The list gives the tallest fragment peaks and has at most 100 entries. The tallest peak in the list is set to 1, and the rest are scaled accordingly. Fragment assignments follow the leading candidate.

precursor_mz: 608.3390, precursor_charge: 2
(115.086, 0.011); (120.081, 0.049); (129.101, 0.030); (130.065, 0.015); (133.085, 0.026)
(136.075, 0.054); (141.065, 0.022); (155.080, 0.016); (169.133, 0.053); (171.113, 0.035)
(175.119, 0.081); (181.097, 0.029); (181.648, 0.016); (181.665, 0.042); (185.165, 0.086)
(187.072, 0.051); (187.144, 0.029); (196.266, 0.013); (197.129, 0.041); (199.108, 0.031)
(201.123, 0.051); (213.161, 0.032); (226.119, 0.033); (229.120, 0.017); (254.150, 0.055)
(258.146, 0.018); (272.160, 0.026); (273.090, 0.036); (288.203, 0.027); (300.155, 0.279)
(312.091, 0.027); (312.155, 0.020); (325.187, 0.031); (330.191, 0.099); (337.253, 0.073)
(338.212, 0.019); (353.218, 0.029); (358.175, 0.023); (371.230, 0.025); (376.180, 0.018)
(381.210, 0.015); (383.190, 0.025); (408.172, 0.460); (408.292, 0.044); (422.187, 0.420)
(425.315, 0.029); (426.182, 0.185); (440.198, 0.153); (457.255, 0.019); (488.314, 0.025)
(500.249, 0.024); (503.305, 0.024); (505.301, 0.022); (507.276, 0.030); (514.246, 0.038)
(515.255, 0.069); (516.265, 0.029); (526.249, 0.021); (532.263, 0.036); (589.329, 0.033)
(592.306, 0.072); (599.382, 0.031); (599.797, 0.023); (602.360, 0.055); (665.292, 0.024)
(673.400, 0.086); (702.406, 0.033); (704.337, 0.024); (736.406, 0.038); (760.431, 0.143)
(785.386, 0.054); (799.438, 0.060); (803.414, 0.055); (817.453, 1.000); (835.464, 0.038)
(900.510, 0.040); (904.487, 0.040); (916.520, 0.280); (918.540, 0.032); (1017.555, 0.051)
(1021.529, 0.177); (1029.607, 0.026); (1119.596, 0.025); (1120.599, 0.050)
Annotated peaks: 175.119 -> y1; 488.314 -> y4; 602.360 -> y5; 673.400 -> y6; 760.431 -> y7; 817.453 -> y8; 916.520 -> y9; 1029.607 -> y10; 187.072 -> b2; 300.155 -> b3; 799.438 -> y8-H2O; 381.210 -> b4-H2O; 272.160 -> a3
Possible identities:
1) ADLVGSANTLVR - near certain, 99%
Modifications: none; Matched intensity: 37%; Source protein: Probable shikimate 5-dehydrogenase AroE (5-dehydroshikimate reductase) (aroE, I6Y120); Organism: Mycobacterium tuberculosis

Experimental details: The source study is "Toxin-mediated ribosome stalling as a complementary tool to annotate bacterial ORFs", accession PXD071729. Source organism: Mycobacterium tuberculosis H37Rv. Protein cleavage by trypsin. Acquired on Orbitrap Eclipse.